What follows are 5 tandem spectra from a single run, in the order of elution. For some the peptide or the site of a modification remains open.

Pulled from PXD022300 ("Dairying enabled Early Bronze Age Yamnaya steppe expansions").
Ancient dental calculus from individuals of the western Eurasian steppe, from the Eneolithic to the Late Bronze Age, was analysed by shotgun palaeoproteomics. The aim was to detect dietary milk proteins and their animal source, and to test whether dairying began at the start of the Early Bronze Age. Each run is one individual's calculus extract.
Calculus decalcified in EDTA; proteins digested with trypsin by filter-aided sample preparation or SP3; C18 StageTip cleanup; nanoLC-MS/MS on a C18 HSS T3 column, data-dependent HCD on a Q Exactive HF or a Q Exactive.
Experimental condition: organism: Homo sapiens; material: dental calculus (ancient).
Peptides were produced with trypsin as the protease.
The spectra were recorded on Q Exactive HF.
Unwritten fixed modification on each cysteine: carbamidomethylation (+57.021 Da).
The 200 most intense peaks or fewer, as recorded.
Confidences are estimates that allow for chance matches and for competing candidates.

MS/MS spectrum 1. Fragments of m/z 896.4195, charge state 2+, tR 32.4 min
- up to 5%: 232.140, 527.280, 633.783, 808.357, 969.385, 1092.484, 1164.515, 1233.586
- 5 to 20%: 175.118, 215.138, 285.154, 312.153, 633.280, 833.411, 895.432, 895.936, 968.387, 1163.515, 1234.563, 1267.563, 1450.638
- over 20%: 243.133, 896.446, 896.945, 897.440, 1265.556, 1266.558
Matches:
* LEVGQPTVCSETCVGR, probability 0.90
Monoisotopic mass: 1790.8291 Da | Mass error: -2.6 ppm
Marked peaks: y1 = 175.118; a2 = 215.138; y2 = 232.140; b2 = 243.133; internal VGQ = 285.154; b5 = 527.280; y11^2+ = 633.280; y11^2+ isotope = 633.783; y7 = 808.357; y8 = 968.387; y8 isotope = 969.385; y11 = 1265.556; y11 isotope = 1266.558; y11 2nd isotope = 1267.563; y13 = 1450.638

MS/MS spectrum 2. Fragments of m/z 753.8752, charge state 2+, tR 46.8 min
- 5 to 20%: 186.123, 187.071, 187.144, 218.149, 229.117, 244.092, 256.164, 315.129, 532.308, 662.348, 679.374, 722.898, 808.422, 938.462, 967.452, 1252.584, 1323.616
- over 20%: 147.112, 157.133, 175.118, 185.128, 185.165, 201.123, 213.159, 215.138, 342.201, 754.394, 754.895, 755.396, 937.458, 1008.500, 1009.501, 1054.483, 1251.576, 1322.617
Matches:
* ALADQAEEFSNLAK, probability 0.99
Monoisotopic mass: 1505.7362 Da | Mass error: -0.2 ppm
Marked peaks: y1 = 147.112; a2 = 157.133; b2 = 185.128; internal AD = 187.071; y2-NH3 = 201.123; y2 = 218.149; internal DQ = 244.092; b3 = 256.164; internal ADQ = 315.129; y5 = 532.308; y6-NH3 = 662.348; y6 = 679.374; y7 = 808.422; y8 = 937.458; y8 isotope = 938.462; y9 = 1008.500; y9 isotope = 1009.501; y11 = 1251.576; y11 isotope = 1252.584; y12 = 1322.617; y12 isotope = 1323.616

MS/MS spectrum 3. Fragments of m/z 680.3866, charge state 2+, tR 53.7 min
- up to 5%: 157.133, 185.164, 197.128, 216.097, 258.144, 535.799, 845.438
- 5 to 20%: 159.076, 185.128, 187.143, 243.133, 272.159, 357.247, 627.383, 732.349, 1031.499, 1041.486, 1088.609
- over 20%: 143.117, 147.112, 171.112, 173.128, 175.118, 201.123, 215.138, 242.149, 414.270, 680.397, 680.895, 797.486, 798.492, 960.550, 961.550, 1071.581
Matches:
* SALQYGLNVGPLK, probability 0.99
Monoisotopic mass: 1358.7558 Da | Mass error: +2.1 ppm
Marked peaks: internal GL-CO = 143.117; y1 = 147.112; internal AL-CO = 157.133; b2 = 159.076; internal GL = 171.112; internal AL = 185.128; internal LQ = 242.149; b3 = 272.159; y3 = 357.247; y4 = 414.270; y6 = 627.383; y8 = 797.486; y8 isotope = 798.492; y9 = 960.550; y9 isotope = 961.550; y10-NH3 = 1071.581; y10 = 1088.609

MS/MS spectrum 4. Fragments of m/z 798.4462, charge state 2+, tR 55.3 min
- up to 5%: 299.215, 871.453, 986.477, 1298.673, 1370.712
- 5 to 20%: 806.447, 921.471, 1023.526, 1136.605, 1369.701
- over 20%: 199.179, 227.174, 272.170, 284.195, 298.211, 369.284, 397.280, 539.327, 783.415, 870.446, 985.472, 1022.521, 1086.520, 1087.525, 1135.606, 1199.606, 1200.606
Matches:
* ILAVEPKKGDSEGRP, probability 0.80
Marked peaks: a2 = 199.179; b2 = 227.174; y2 = 272.170; b3 = 298.211; b3 isotope = 299.215; a4 = 369.284; b4 = 397.280; y11 = 1199.606; y11 isotope = 1200.606; y12 = 1298.673; y13 = 1369.701; y13 isotope = 1370.712
Likely also present: IVAVLTESPM[Oxidation]PGIPR, 2+, precursor 798.44. Ions: b3 = 284.195; y5 = 539.327; y7 = 783.415; y8 = 870.446

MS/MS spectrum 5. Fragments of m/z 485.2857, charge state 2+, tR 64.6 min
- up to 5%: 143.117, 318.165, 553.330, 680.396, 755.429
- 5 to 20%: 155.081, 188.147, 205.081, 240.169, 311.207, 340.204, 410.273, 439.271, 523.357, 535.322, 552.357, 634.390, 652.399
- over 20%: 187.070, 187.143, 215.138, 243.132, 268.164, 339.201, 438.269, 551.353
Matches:
* TLPGIAVLEG, probability 0.90
Monoisotopic mass: 968.5542 Da | Mass error: +2.7 ppm
Marked peaks: internal PG = 155.081; y2-H2O = 187.070; a2 = 187.143; a2 isotope = 188.147; y2 = 205.081; b2 = 215.138; internal LE = 243.132; internal LPG = 268.164; y3 = 318.165; internal PGIA = 339.201; internal PGIA isotope = 340.204; internal PGIAV = 438.269; internal PGIAV isotope = 439.271; b6-H2O = 535.322; internal PGIAVL = 551.353; internal PGIAVL isotope = 552.357; b6 = 553.330; b7-H2O = 634.390; b7 = 652.399; y8 = 755.429